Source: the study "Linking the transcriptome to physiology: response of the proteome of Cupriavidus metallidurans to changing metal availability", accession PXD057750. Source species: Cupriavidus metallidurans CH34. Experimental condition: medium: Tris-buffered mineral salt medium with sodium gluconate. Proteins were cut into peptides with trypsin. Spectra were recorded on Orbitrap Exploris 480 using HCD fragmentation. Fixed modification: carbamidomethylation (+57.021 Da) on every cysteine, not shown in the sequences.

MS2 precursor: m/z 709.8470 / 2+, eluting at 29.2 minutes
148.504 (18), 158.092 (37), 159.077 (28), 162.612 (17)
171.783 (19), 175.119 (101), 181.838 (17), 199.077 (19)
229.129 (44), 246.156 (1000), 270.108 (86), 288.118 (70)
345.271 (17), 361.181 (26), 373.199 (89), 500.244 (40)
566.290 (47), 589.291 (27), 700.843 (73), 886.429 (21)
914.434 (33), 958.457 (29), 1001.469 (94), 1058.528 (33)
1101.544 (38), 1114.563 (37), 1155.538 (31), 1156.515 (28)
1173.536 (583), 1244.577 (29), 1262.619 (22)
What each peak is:
175.119,y1
246.156,y2
361.181,y3
589.291,y5
373.199,y6^2
566.290,y10^2
159.077,b2
288.118,b3
1173.536,b11
1244.577,b12
158.092,y1-NH3
229.129,y2-NH3
914.434,y8-NH3
1001.469,y9-NH3
270.108,b3-H2O
1155.538,b11-H2O
1156.515,b11-NH3
700.843,parent-H2O^2
500.244,DRVE internal
Proposed sequence: ASEISADRVEDAR (99%)
PTMs: none | Theoretical neutral mass: 1417.6797 Da | Intensity explained: 90% | Bonds covered: 7 of 12 | Species: Cupriavidus metallidurans | Neutral mass: 1417.679 Da